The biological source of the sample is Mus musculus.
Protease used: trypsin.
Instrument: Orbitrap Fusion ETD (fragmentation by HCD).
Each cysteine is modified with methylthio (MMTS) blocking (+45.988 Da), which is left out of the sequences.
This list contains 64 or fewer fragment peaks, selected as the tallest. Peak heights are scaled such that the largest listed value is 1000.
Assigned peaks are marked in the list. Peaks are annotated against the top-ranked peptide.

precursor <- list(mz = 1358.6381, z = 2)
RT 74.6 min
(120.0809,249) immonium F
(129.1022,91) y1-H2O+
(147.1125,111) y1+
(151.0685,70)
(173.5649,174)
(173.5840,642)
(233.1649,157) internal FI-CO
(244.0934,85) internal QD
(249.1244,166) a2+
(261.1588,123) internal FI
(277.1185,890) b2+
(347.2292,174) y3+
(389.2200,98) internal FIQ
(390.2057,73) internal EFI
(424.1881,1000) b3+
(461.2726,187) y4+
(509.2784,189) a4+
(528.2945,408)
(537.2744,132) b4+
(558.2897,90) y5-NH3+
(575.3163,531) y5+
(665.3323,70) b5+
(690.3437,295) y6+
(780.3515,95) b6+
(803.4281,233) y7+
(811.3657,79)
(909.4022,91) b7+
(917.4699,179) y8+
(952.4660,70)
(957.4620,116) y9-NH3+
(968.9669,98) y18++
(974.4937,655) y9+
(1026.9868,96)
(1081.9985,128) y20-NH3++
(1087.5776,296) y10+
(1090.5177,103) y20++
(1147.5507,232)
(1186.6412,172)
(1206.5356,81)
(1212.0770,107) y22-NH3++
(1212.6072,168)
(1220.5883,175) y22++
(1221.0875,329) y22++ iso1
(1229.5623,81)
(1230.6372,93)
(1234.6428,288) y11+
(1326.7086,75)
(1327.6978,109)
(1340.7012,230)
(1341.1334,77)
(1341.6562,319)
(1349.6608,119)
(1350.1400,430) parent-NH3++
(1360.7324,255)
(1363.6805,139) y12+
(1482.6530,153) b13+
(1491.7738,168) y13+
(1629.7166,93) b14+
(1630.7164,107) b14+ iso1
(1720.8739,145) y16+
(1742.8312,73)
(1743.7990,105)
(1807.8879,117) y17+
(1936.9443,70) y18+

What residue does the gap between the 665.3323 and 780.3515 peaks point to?
That is a gap of 115.0192, so it matches aspartate (D) (residue mass 115.0269).

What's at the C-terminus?
K (lysine).

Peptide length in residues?
24 residues in total.

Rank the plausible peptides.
{"FEFIQDESGGDKEFLGNLDNNSLK": "99%"}

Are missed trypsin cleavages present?
Yes, 1: after K12.

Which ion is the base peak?
The ion observed at m/z 424.1881 is b3+. It represents the first 3 residues (FEF), charge 1+.